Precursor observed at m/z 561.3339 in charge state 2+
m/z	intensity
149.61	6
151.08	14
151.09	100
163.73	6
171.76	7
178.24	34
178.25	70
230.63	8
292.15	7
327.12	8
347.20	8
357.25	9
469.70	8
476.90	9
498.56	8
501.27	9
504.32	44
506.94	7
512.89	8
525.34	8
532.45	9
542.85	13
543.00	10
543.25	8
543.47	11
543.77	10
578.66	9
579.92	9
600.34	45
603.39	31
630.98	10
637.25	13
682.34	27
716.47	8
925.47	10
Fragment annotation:
ion	m/z
y3	357.25
b4-H2O	501.27
y4	504.32
b5-H2O	600.34
y5	603.39
y6	716.47
Candidate sequences: {"EYLIVFPKL": "high, 99%"}
Modified residues: none; Calculated mass: 1120.6532 Da; Precursor error: +0.0 ppm; Intensity explained: 24%; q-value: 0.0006

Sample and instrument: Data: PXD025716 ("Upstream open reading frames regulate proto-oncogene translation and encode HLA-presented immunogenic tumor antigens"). The sample was taken from Homo sapiens. These peptides were analyzed without prior protease digestion. Ions fragmented via CID.